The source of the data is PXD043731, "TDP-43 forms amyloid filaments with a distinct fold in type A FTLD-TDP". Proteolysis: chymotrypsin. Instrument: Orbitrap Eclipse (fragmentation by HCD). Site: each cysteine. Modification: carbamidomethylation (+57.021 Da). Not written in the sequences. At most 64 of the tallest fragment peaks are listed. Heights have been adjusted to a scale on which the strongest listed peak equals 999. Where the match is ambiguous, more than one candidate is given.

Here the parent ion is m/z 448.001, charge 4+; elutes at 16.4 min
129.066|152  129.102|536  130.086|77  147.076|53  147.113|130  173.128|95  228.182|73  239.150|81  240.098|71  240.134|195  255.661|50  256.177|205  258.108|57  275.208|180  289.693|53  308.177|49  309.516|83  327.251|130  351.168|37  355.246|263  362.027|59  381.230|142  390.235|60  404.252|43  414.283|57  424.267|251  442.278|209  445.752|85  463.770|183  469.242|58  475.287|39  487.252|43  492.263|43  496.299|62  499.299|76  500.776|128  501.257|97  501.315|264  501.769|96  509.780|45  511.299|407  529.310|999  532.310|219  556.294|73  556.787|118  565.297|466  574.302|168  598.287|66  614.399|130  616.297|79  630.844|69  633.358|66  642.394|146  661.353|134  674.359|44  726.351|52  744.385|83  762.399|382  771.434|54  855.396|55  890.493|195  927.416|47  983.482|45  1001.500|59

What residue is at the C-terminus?
Lysine (K)

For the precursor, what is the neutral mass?
1787.975 Da, which is the difference m/z − 1.00728 multiplied by 4.

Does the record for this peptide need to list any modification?
No, there is none to report.

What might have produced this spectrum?
RVVSSIEQKTEGAEKK
Match probability: 0.99
Also possible: -

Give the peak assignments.
529.31 [b5] | 129.10 [y1-H2O] | 565.30 [y10-H2O 2+] | 511.30 [b5-H2O] | 762.40 [y7] | 501.32 [a5] | 355.25 [b3] | 424.27 [b4-H2O] | 532.31 [y5] | 442.28 [b4] | 256.18 [b2] | 890.49 [y8] | 275.21 [y2] | 574.30 [y10 2+] | 129.07 [internal GA] | 642.39 [b6] | 661.35 [y6] | 327.25 [a3] | 614.40 [a6] | 147.11 [y1] | 500.78 [y9-H2O 2+] | 445.75 [y8 2+] | 744.39 [y7-H2O] | 239.15 [b2-NH3] | 130.09 [y1-NH3] | 228.18 [a2] | 240.10 [internal EQ-H2O] | 630.84 [y11 2+] | 258.11 [internal EQ] | 414.28 [a4] | 771.43 [b7] | 509.78 [y9 2+] | 674.36 [y12 2+] | 404.25 [y3] | 487.25 [internal EQKT] | 475.29 [y4]

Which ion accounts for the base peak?
The peak at m/z 529.310 comes from b5, that is, the first 5 residues (RVVSS), charge 1+.

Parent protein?
14-3-3 protein zeta/delta (YWHAZ, P63104), residues 60 to 75.

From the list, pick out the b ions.
b2, b3, b4, b5, b6 and b7.

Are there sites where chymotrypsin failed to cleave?
No.